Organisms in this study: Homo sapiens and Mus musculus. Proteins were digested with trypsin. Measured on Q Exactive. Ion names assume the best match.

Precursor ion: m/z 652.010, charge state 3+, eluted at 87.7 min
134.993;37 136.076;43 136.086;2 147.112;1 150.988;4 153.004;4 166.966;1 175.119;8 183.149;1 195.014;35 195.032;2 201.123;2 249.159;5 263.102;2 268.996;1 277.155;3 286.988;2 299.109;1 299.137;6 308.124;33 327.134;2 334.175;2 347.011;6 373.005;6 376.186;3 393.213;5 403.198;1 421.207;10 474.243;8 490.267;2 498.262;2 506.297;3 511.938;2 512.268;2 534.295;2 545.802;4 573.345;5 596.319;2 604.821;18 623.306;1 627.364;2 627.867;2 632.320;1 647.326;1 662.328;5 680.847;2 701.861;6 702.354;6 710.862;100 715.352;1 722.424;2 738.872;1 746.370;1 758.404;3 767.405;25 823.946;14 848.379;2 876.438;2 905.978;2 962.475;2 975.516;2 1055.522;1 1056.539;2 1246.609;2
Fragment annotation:
y1 +R: 175.119
y4 +RIE: 573.345
y10 2+: 604.821
y12 2+ +PD: 710.862
y13 2+ +L: 767.405
y14 2+ +L: 823.946
b3 +SGY: 308.124
b4 +L: 421.207
b5 +L: 534.295
b7 +PD: 746.370
b9 +TK: 975.516
y8-NH3: 962.475
y12-H2O 2+: 701.861
y12-NH3 2+: 702.354
y13-H2O 2+: 758.404
b4-H2O: 403.198
a4: 393.213
a5: 506.297
int YL-CO: 249.159
int YL: 277.155
int GYL: 334.175
immonium Y: 136.076
Plausible peptides:
#1 SGYLLPDTKAYGDRIER (strong)
PTMs: none
Formula: C86H136N24O28
Matched intensity: 63%
Backbone bonds with an ion: 7 of 16